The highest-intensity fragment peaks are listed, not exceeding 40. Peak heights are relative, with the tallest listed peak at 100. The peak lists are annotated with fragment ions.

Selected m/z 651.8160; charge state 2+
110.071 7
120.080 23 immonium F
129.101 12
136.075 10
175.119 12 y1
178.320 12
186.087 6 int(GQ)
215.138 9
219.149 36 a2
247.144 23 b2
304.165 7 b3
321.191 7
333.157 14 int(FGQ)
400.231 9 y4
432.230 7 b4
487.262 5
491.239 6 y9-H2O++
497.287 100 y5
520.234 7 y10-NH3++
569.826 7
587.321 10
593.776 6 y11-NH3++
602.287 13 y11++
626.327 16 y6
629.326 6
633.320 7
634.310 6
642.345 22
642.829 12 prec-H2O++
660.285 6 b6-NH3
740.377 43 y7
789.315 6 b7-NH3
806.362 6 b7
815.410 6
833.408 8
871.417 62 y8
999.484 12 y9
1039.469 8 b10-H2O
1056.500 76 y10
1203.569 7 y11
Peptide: VFGQMNEPPGAR
Confidence in the match: near certain, 99%
Theoretical neutral mass: 1301.6187 Da | Bond coverage: 9 of 11 | Residues whose order the peaks leave open: P9-A11

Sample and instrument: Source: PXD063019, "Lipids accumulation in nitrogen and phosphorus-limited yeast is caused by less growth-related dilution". Species listed for the study: Yarrowia lipolytica and Rhodotorula toruloides. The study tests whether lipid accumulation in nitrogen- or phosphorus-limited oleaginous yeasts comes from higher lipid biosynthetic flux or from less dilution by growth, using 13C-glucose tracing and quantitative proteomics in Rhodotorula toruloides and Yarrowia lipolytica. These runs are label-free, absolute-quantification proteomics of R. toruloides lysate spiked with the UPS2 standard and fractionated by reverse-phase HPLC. The sample: strain: IFO0880; material: cells; method: label-free data-dependent acquisition, Orbitrap Fusion Lumos. Digestion: trypsin. Fragmentation = HCD.